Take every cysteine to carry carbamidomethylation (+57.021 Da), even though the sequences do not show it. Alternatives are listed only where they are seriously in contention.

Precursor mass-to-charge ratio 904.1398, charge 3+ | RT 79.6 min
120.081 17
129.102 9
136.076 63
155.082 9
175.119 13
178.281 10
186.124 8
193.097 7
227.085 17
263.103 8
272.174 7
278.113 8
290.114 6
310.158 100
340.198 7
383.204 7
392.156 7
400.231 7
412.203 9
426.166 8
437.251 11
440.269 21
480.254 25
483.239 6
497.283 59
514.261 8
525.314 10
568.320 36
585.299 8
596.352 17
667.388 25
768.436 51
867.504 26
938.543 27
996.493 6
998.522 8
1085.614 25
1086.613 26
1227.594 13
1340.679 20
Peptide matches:
* GAGKEAAGK[+226.0776]SSGPTSLFAVTVAPPGAR (90%)
Mods: biotinylation on K9; Molecular formula: C118H192N34O37S; Error: +2.5 ppm; Intensity explained: 53%; Bond coverage: 12 of 26; Source protein: Heterogeneous nuclear ribonucleoprotein U (Hnrnpu, Q8VEK3); Protein positions: 173-199; Observed mass: 2709.398 Da
Matched peaks: 120.081 = imm(F), 155.082 = int. GP, 175.119 = y1, 186.124 = int. GK, 383.204 = y4-NH3, 400.231 = y4, 412.203 = int. GK[+226.0776], 480.254 = y5-NH3, 483.239 = int. AGK[+226.0776], 497.283 = y5, 514.261 = b6, 568.320 = y6, 585.299 = b7, 667.388 = y7, 768.436 = y8, 867.504 = y9, 938.543 = y10, 996.493 = b9, 1085.614 = y11, 1086.613 = y11 isotope

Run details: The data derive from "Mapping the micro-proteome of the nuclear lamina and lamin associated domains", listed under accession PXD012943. This sample is of Mus musculus origin. Protein digestion was performed with trypsin. Fragment spectra were generated by HCD and measured on LTQ Orbitrap.